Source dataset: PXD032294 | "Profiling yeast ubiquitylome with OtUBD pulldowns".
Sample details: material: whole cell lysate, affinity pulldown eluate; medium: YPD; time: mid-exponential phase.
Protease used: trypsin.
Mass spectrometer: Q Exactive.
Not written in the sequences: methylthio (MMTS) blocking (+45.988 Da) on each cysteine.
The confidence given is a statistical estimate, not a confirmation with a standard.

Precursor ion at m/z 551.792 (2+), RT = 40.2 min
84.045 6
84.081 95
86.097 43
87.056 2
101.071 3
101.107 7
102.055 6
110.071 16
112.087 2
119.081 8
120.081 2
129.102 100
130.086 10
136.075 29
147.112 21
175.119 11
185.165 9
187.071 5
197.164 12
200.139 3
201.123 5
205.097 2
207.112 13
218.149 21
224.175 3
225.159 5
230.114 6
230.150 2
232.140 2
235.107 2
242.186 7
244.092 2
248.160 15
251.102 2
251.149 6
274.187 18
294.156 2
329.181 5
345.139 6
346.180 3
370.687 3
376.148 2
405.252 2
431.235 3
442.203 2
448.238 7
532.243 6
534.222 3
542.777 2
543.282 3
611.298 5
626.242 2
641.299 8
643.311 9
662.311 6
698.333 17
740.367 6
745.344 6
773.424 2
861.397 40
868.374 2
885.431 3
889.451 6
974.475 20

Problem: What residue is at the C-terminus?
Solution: The residue is lysine (K).

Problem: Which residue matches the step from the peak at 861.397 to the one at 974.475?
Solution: A gap of 113.078 fits leucine or isoleucine (L/I), residue mass 113.084.

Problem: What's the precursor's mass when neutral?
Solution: Result 1101.569 Da; calc: (m/z − 1.00728) × 2.

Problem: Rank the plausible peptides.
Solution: KLYSYTEAK
Probability: 0.99

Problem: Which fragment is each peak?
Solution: 147.112 [y1 +K], 218.149 [y2 +A], 448.238 [y4 +TE], 611.298 [y5 +Y], 698.333 [y6 +S], 861.397 [y7 +Y], 974.475 [y8 +L], 242.186 [b2 +KL], 405.252 [b3 +Y], 885.431 [b7], 129.102 [y1-H2O], 130.086 [y1-NH3], 200.139 [y2-H2O], 201.123 [y2-NH3], 329.181 [y3-H2O], 224.175 [b2-H2O], 225.159 [b2-NH3], 101.107 [a1], 543.282 [precursor-NH3++], 84.045 [immonium E-H2O], 84.081 [immonium K-NH3], 86.097 [immonium L/I], 102.055 [immonium E], 136.075 [immonium Y]

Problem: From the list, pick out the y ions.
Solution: y1, y2, y4, y5, y6, y7 and y8.

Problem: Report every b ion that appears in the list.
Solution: b2, b3 and b7.